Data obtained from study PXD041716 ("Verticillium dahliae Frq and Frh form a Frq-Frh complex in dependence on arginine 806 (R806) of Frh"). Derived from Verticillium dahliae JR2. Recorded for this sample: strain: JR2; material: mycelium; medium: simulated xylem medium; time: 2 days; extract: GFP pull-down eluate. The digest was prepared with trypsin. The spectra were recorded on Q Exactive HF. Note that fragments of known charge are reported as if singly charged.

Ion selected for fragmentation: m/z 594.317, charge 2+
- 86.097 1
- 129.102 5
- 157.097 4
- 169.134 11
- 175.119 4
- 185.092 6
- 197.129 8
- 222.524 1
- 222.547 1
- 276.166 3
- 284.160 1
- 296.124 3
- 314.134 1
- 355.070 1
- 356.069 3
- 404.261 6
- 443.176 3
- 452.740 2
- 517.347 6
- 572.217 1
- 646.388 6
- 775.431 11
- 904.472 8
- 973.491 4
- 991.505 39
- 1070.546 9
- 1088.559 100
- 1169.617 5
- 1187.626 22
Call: VPSEEEIKTR - confident
Modified residues: none
Monoisotopic mass: 1186.6194 Da
Intensity explained: 94%
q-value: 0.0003
Stretches of unproven order: none
Annotation: 86.097 (imm(L/I)), 157.097 (int. PS-CO), 169.134 (a(2)), 175.119 (y(1)), 185.092 (int. PS), 197.129 (b(2)), 276.166 (y(2)), 284.160 (b(3)), 296.124 (int. PSE-H2O), 314.134 (int. PSE), 404.261 (y(3)), 443.176 (int. PSEE), 452.740 (y(7)^2+), 517.347 (y(4)), 572.217 (int. PSEEE), 646.388 (y(5)), 775.431 (y(6)), 904.472 (y(7)), 973.491 (y(8)-H2O), 991.505 (y(8)), 1070.546 (y(9)-H2O), 1088.559 (y(9)), 1187.626 (precursor)